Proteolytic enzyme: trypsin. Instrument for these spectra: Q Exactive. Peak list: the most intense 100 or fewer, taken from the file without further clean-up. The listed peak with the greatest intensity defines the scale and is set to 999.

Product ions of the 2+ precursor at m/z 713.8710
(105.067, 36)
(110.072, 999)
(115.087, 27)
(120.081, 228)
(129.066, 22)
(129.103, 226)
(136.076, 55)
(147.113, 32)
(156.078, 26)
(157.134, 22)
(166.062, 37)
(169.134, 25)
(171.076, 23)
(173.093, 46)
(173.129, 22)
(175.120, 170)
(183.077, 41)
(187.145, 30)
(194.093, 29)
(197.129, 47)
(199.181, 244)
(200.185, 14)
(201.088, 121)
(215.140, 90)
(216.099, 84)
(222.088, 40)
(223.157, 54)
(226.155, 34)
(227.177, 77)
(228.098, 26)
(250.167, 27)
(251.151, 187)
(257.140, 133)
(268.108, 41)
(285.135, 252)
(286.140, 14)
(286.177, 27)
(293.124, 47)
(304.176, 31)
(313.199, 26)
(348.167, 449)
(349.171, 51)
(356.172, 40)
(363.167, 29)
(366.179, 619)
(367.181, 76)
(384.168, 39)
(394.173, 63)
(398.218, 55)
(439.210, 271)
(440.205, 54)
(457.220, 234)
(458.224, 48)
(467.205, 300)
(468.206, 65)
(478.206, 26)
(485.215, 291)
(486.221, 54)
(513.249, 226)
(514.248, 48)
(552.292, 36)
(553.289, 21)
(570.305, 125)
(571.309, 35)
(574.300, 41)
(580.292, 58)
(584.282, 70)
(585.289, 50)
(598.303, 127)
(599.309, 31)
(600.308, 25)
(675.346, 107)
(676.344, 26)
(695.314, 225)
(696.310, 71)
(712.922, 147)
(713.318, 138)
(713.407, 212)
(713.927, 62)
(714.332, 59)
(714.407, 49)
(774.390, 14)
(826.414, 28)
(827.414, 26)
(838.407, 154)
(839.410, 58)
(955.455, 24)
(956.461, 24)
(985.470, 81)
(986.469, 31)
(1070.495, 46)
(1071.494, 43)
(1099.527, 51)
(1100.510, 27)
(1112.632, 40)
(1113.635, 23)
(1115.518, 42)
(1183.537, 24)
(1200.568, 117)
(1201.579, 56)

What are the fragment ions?
120.08,immonium F
136.08,immonium Y
175.12,y1
199.18,a2
200.19,a2 M+1
227.18,b2
574.30,y5
675.35,y6
676.34,y6 M+1
838.41,y7
839.41,y7 M+1
985.47,y8
986.47,y8 M+1
1099.53,y9
1183.54,y10-NH3
1200.57,y10
1201.58,y10 M+1

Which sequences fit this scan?
IITNFYTAQAER (prob. 99%)

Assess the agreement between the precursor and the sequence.
Theory gives m/z 713.8699; the error is then +1.6 ppm.

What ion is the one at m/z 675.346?
Identity of m/z 675.346: y6 - the last 6 residues (TAQAER), charge 1+.